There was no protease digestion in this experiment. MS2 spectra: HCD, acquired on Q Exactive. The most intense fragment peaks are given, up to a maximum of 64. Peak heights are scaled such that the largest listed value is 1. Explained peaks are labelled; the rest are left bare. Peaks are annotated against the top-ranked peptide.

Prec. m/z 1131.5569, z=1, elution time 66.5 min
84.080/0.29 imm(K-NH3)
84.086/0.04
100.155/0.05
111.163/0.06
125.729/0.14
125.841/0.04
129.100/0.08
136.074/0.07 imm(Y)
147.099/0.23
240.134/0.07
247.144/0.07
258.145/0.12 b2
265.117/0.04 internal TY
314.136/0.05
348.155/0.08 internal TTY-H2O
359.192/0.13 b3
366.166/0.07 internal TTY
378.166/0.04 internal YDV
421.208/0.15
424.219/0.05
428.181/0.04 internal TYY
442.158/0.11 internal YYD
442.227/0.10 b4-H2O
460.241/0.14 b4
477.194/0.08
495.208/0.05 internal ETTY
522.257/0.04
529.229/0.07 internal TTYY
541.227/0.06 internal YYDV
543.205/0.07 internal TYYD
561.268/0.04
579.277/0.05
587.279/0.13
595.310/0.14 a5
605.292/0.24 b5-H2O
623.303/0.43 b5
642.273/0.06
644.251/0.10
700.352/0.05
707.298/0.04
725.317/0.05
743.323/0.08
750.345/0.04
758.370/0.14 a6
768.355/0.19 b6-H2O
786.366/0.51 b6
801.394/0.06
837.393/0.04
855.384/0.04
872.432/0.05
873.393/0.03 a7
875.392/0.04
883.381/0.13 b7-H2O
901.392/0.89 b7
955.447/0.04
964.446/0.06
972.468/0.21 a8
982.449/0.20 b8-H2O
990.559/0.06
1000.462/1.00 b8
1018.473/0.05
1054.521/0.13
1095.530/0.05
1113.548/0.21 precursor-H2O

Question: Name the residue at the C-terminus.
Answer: Leucine or isoleucine [L/I].

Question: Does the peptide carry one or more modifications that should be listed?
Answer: Nope.

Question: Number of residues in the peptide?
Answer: Its length is 9 residues.

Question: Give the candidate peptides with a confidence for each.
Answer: KETTYYDVL
Assignment confidence: 99%

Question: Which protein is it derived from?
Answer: DnaJ homolog subfamily A member 1 (DNAJA1, P31689), residues 3 to 11.